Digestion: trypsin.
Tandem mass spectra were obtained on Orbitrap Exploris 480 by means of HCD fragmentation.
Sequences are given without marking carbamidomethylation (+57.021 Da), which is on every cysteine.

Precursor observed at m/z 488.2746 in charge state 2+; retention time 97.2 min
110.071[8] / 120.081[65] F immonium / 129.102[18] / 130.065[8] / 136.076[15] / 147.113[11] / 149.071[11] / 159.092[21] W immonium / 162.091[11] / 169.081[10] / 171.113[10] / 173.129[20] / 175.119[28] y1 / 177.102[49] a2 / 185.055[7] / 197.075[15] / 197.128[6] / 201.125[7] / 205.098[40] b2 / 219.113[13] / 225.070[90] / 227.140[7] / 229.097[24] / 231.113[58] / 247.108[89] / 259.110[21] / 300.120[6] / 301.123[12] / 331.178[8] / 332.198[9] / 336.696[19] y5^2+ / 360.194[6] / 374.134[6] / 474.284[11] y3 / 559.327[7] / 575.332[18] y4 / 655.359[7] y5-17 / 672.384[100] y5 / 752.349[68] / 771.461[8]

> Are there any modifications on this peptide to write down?
None.

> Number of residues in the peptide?
Its length is 8 residues.

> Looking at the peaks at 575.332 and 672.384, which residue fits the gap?
That is a gap of 97.052, so it matches proline (P) (residue mass 97.053).

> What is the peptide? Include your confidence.
GFVPTWLR - 0.99

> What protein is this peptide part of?
Mitochondrial uncoupling protein Bmcp (101743508, A0A8R2G903), residues 268 to 275.

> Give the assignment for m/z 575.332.
m/z 575.332 is identified as y4, representing the last 4 residues (TWLR), charge 1+.

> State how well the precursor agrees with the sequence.
We calculate m/z 488.2742, so the error is +0.9 ppm.